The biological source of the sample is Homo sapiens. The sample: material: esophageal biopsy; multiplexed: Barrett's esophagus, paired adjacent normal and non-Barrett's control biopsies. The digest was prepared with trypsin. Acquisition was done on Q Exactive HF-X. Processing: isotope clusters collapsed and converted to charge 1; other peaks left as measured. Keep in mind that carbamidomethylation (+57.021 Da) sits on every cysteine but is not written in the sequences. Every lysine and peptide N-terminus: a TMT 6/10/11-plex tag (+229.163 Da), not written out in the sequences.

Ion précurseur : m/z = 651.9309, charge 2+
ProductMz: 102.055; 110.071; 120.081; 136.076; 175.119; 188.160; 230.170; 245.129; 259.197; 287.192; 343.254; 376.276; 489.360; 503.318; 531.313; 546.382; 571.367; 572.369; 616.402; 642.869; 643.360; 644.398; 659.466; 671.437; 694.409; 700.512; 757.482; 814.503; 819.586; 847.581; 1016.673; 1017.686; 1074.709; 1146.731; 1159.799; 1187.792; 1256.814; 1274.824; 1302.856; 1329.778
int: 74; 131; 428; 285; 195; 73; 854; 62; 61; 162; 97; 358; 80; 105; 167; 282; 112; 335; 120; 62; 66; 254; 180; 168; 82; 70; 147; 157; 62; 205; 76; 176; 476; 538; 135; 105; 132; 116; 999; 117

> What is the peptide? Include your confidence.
{"GPFLLGIK": "99%"}

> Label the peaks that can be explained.
imm F 120.081, cleaved tag 230.170, a1 259.197, b1 287.192, y1 376.276, y2 489.360, a3 503.318, b3 531.313, y3 546.382, a4 616.402, b4 644.398, y4 659.466, b5 757.482, b6 814.503, y7 1016.673, parent 1302.856

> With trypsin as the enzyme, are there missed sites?
No site was missed.

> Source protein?
Cytoplasmic aconitate hydratase (ACO1, P21399), residues 786 to 793.

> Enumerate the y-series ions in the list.
y1, y2, y3, y4 and y7.

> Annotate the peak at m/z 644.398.
The ion b4 gives the peak at m/z 644.398; it corresponds to the first 4 residues (GPFL), charge 1+.